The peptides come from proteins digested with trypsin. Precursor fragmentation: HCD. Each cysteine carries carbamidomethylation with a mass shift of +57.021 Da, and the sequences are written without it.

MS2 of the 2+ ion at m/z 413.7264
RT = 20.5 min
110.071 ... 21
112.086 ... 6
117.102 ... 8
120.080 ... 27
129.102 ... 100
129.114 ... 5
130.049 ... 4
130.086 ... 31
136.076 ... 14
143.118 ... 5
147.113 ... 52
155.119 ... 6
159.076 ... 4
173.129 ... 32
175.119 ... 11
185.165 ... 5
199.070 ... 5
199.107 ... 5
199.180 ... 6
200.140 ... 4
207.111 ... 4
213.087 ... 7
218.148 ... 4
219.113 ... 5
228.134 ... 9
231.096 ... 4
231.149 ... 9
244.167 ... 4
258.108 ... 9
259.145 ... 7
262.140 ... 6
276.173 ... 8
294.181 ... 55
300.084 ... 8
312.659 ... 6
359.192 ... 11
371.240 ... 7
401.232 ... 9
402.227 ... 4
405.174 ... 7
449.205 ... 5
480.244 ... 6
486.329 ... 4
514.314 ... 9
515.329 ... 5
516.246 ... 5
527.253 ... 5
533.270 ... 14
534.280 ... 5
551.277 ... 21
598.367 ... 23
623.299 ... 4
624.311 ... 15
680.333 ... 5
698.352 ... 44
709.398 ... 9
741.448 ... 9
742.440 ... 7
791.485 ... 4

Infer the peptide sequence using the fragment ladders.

The precursor's neutral mass is 825.438 Da, given m/z 413.7264 and charge 2+.

y ladder as read from the C-terminus, with water plus a proton (19.018) as the base:
y1 147.113: +128.095 = K
y2 294.181: +147.068 = F
y 480.244: +186.063 = a gap that may be W, or A + D, or E + G (this step gives no order)
y 551.277: +71.033 = A
y 698.352: +147.075 = F
From: last y ion; to: whole peptide (MH+); difference: 128.09 = K

Beginning at a proton (1.007), read the b ions from the N-terminus:
b2 276.173: +275.166 = a gap that may be F + K (this step gives no order)
b 533.270: +257.097 = a gap that may be A + W, or C(+57.02) + P, or E + Q (this step gives no order)
b 680.333: +147.063 = F
Mass difference, last b ion to MH+ minus H2O: 128.10 = K

Result: KFA<gap 186.063>FK, incomplete where a mass is shown.

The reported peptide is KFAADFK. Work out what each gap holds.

186.063 = AD (calculated 186.064)
Calculated mass 825.438 Da; observed 825.438 Da.

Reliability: 0.98
Assigned peaks: 147.113 = y1, 294.181 = y2, 480.244 = y4, 551.277 = y5, 698.352 = y6, 276.173 = b2, 533.270 = b5, 680.333 = b6, 129.102 = y1-H2O, 130.086 = y1-NH3, 259.145 = b2-NH3, 516.246 = b5-NH3, 258.108 = int(AAD), 405.174 = int(FAAD), 120.080 = imm(F)